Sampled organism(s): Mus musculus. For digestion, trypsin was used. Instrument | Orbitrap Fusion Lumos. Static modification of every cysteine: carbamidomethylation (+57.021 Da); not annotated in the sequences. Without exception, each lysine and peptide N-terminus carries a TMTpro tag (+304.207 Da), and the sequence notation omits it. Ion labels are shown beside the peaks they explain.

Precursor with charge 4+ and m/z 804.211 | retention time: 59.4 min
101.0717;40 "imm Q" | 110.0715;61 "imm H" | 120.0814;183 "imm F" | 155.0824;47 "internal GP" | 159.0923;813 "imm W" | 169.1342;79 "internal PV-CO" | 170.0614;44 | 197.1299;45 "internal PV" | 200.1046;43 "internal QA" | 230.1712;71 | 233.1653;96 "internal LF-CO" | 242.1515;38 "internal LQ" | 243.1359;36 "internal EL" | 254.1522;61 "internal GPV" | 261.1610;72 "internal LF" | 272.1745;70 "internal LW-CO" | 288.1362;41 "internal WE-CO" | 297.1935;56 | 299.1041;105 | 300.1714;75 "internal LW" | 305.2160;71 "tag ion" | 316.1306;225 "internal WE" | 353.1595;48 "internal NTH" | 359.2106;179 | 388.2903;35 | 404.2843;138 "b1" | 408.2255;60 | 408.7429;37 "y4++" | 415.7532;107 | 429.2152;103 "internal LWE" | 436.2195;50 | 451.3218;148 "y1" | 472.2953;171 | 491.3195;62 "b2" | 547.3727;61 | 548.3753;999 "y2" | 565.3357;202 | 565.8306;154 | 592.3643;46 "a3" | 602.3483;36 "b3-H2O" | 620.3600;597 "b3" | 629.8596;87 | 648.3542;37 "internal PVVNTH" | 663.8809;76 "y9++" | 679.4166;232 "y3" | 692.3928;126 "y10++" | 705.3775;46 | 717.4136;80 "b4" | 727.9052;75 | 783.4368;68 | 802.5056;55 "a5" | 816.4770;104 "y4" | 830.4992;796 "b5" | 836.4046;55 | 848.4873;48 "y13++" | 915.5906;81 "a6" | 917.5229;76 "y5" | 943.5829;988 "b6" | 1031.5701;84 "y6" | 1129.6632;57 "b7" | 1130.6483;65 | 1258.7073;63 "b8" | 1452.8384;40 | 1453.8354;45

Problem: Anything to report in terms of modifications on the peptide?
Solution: No modifications to list.

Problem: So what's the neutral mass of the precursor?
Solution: (m/z − 1.00728) × 4 = 3212.815 Da.

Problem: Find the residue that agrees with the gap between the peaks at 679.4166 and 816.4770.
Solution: The gap is 137.0604, which matches histidine (H), residue mass 137.0589.

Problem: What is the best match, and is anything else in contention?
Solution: VSEPLLWELFLQAGPVVNTHMPK 0.99

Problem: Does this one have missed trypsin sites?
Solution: Zero.

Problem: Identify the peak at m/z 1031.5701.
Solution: Peak at m/z 1031.5701, assigned y6: the last 6 residues (NTHMPK), charge 1+.

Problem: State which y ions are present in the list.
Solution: y1, y2, y3, y4, y5, y6, y9, y10 and y13.

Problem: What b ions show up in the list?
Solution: b1, b2, b3, b4, b5, b6, b7 and b8.